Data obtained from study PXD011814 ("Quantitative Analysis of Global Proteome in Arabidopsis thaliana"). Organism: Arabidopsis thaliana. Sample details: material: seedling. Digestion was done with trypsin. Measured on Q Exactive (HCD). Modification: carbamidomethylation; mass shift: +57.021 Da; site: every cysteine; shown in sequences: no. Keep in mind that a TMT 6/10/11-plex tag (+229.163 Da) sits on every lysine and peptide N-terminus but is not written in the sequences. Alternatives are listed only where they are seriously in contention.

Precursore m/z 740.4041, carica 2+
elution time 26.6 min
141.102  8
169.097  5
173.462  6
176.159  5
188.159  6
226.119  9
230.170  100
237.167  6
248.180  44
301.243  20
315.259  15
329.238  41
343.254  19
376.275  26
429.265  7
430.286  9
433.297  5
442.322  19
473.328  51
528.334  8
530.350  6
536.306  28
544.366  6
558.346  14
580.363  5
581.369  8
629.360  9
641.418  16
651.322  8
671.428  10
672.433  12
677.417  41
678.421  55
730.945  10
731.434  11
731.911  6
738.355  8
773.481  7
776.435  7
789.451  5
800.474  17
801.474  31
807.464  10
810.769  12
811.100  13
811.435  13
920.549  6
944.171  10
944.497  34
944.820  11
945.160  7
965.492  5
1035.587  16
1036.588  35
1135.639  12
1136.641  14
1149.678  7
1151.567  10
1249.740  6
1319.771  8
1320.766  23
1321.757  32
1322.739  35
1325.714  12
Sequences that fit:
- VWNLSN[Deamidated]CK | 0.98
Modifications: deamidation on N6 | Formula: C60[13C]8H108N14[15N]2O18S | Calculated mass: 1478.7957 Da | Share of listed intensity explained: 26% | Protein match: Small ribosomal subunit protein RACK1z (RACK1A, O24456) | Residues: 178-185
Marked peaks: intact tag (230.170), b1 (329.238), b6 (944.497), y2 (536.306), y1 (376.275), a1 (301.243), y7 (1151.567), b3 (629.360), y6 (965.492)